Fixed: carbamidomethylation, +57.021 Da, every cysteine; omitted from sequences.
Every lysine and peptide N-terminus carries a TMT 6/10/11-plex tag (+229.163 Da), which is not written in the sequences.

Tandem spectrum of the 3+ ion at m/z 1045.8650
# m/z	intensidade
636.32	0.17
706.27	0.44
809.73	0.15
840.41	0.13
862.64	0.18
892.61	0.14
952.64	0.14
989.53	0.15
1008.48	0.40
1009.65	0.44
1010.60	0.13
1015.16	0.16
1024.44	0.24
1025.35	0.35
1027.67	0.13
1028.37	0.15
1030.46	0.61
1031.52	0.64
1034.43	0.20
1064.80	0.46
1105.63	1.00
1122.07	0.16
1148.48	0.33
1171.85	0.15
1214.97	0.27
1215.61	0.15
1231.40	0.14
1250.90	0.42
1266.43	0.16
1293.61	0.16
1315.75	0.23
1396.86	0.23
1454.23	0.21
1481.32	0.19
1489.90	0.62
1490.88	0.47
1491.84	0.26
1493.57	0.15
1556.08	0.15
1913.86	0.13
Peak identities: {"1064.80": "y19++", "1250.90": "y23++", "1008.48": "b7", "1214.97": "y22++", "1396.86": "y25++", "1034.43": "b18++", "862.64": "b14-H2O++", "636.32": "b3", "1293.61": "y11", "1266.43": "b22++", "1122.07": "y20++", "1493.57": "y13", "1171.85": "y21++", "840.41": "y15++"}
Sequence: NYEASVDSLTFSVVTGPAPSQEAGTK + a sodium ion in place of a proton (+21.982 Da) (site open), probability 40%

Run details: Origin (species): Homo sapiens. The proteins were cleaved with trypsin. Fragment spectra were generated by CID and measured on Orbitrap Fusion Lumos. Fragment m/z values are accurate only to about 0.5.